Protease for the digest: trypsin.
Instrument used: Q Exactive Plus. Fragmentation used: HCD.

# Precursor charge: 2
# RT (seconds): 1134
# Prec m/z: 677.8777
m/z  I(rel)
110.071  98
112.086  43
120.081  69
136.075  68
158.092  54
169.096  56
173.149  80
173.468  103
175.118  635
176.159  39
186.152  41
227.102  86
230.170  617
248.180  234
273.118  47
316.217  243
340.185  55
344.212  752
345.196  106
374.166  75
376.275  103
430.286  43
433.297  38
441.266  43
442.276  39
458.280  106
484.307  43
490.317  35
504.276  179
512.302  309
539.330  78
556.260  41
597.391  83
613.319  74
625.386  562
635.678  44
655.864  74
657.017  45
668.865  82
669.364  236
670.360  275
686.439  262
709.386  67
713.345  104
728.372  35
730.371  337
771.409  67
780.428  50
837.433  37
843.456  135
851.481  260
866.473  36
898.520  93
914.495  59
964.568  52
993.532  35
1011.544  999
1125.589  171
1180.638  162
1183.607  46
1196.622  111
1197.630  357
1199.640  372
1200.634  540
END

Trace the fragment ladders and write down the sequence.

The precursor is at m/z 677.8777, its charge is 2+, and its neutral mass is 1353.741 Da.

Start at 19.018 (water plus a proton) and follow the y series from the C-terminus:
y1 175.118: +156.100 = R
y ion 504.276: +329.158 = residues left unassigned
y ion 730.371: +226.095 = possibly E + P
y ion 843.456: +113.085 = L/I
y ion 914.495: +71.039 = A
y ion 1011.544: +97.049 = P
From the last y ion to the intact peptide (MH+): 343.20 = N with the terminal +229.16

Reading the b ions from the N-terminus, with a proton (1.007) as the start:
b1 344.212: +343.205 = N with the terminal +229.16
b2 441.266: +97.054 = P
b3 512.302: +71.036 = A
b4 625.386: +113.084 = L/I
b6 851.481: +226.095 = possibly E + P
b7 964.568: +113.087 = L/I
b9 1180.638: +216.070 = possibly D + T, or E + S
Mass difference, last b ion to MH+ minus H2O: 156.10 = R

Sequence with mass gaps: (tmt)-NPAL(226.095 Da)L(216.070 Da)R. L is written for L/I.

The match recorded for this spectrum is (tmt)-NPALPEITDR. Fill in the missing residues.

PE accounts for the 226.095 gap (calc. 226.095).
TD accounts for the 216.070 gap (calc. 216.075).
Total: 1353.746 Da calculated, 1353.741 Da from the precursor.

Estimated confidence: near certain, 99%
Interpreted peaks: 175.118 = y1 +R; 504.276 = y4 +ITD; 730.371 = y6 +PE; 843.456 = y7 +L; 914.495 = y8 +A; 1011.544 = y9 +P; 344.212 = b1 +(tmt)-N; 441.266 = b2 +P; 512.302 = b3 +A; 625.386 = b4 +L; 851.481 = b6 +PE; 964.568 = b7 +I; 1180.638 = b9 +TD; 158.092 = y1-NH3; 273.118 = y2-NH3; 374.166 = y3-NH3; 713.345 = y6-NH3; 993.532 = y9-H2O; 316.217 = a1; 484.307 = a3; 597.391 = a4; 669.364 = prec-NH3++; 169.096 = internal-PA; 227.102 = internal-PE; 340.185 = internal-LPE; 556.260 = internal-PEITD; 112.086 = immonium R-NH3; 230.170 = cleaved tag